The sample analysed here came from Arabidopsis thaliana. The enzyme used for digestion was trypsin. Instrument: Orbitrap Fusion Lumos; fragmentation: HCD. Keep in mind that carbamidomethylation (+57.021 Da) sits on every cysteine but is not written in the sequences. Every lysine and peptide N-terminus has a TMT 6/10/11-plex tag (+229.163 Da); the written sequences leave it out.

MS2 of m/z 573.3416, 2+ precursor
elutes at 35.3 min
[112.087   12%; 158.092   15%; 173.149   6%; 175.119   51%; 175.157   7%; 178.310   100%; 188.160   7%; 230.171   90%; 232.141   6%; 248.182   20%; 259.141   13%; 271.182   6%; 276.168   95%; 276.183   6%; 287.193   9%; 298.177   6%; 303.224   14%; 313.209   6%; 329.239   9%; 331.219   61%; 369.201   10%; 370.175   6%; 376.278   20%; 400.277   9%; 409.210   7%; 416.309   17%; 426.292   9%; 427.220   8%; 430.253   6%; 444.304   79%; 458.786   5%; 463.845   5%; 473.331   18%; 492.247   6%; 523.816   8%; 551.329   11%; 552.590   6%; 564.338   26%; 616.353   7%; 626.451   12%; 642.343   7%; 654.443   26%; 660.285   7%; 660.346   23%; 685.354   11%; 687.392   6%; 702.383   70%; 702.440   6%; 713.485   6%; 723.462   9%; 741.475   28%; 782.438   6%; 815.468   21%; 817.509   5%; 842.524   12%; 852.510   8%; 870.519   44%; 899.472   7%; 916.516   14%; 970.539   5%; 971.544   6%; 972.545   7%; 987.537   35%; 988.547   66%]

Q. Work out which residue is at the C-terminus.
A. Arginine, written R.

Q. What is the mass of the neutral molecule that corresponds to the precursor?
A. The expression (m/z − 1.00728) × 2 evaluates to 1144.669 Da.

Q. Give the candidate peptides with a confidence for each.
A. TIPLSETR (98%)

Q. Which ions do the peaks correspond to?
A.
- 112.09: Imm-R-17
- 158.09: y1-17
- 175.12: y1
- 230.17: cleaved tag
- 259.14: y2-17
- 276.17: y2
- 298.18: internal PLS
- 303.22: a1
- 331.22: b1
- 416.31: a2
- 426.29: b2-18
- 427.22: internal PLSE
- 444.30: b2
- 492.25: y4
- 564.34: prec-18(2+)
- 626.45: a4
- 654.44: b4
- 685.35: y6-17
- 702.38: y6
- 713.49: a5
- 723.46: b5-18
- 741.48: b5
- 815.47: y7
- 842.52: a6
- 852.51: b6-18
- 870.52: b6